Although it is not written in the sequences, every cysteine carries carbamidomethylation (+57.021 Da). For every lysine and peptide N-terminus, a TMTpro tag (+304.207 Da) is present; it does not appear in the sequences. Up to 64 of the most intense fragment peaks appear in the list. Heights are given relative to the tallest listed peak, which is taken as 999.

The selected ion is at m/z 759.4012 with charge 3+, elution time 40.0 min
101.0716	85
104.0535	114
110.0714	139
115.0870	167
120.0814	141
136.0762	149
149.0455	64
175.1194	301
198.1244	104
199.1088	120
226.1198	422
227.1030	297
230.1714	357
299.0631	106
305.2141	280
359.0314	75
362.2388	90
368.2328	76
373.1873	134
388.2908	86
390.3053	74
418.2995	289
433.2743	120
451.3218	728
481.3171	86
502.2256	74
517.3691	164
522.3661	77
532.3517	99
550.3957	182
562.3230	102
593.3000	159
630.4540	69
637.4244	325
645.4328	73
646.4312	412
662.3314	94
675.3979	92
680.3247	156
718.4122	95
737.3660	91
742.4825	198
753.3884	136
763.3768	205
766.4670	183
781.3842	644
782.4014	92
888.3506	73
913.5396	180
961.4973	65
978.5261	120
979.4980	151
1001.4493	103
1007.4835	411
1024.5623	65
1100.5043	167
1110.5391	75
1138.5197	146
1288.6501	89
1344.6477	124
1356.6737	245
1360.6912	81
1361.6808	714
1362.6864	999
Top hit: GACSTPEMPQFESVK (prob. 0.90)
Formula: C86[13C]14H160N20[15N]4O31S2; Calculated mass: 2275.1474 Da; Mass error: +15.1 ppm; Share of listed intensity explained: 38%; Bonds covered: 12 of 14; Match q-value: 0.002; From protein: Band 4.1-like protein 1 (Epb41l1, Q9Z2H5); Protein positions: 681-695; Protein's organism: Mus musculus; Residues whose order the peaks leave open: P6-E7, P9-Q10
Peak assignments: 101.0716 is Q immonium, 104.0535 is M immonium, 120.0814 is F immonium, 305.2141 is intact tag, 362.2388 is b(1), 373.1873 is internal PQF, 433.2743 is b(2), 451.3218 is y(1), 550.3957 is y(2), 593.3000 is b(3), 637.4244 is y(3), 662.3314 is b(4)-18, 680.3247 is b(4), 753.3884 is precursor-18(3+), 763.3768 is b(5)-18, 766.4670 is y(4), 781.3842 is b(5), 913.5396 is y(5), 1007.4835 is b(7), 1024.5623 is y(6)-17, 1138.5197 is b(8)

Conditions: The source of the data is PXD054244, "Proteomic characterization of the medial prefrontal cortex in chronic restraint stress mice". The sample was obtained from Mus musculus. The sample: material: medial prefrontal cortex. Proteins were proteolysed with trypsin. Which instrument? Orbitrap Fusion Lumos.